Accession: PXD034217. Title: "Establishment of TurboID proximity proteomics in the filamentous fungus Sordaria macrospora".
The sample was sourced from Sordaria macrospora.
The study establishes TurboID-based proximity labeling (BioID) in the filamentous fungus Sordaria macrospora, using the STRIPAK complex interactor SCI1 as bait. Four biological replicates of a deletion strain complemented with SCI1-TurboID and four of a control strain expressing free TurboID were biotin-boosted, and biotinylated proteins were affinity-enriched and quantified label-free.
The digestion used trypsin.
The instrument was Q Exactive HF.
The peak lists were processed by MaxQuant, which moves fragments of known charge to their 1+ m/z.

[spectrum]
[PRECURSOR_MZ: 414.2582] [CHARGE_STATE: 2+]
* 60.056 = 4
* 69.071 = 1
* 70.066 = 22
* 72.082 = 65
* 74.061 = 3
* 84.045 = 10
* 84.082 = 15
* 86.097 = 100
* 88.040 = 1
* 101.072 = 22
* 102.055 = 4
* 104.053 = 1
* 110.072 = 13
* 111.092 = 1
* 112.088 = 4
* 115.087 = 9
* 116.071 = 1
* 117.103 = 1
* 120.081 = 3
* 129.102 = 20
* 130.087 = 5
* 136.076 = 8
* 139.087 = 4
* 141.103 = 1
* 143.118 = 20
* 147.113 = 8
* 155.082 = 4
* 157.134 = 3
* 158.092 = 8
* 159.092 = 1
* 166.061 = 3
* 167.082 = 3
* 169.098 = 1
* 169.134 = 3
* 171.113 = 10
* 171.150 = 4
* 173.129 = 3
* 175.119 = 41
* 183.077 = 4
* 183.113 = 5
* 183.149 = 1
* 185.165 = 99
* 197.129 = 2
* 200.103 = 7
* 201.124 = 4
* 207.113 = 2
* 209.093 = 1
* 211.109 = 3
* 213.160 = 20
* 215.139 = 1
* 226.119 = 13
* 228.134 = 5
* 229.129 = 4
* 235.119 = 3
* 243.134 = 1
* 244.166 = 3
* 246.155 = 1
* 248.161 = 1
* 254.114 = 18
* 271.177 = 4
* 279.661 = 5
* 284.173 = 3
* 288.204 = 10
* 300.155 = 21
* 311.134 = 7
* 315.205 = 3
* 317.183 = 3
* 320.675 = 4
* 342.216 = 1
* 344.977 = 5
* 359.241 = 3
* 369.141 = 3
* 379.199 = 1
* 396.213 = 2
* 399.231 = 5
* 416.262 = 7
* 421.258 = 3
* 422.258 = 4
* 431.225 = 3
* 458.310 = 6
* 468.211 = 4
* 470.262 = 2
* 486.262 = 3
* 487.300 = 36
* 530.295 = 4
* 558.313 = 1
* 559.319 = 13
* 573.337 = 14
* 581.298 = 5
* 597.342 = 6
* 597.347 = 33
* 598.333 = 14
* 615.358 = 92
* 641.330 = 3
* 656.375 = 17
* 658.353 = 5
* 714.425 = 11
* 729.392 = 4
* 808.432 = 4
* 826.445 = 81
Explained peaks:
mz,ion
175.119,y1
288.204,y2
416.262,y3
487.300,y4
615.358,y5
714.425,y6
213.160,b2
158.092,y1-17
271.177,y2-17
399.231,y3-17
598.333,y5-17
185.165,a2
200.103,int. QA
228.134,int. VQ
72.082,imm V
84.045,imm Q-17
86.097,imm L/I
101.072,imm Q
112.088,imm R-17
Peptide call: LVQAQLR - 0.99
Mods: none
Monoisotopic mass: 826.5025 Da
Backbone bonds with an ion: 6 of 6
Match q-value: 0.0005
Protein: Tetratricopeptide repeat protein 1 (SMACR_03750, A0A8S8ZH66)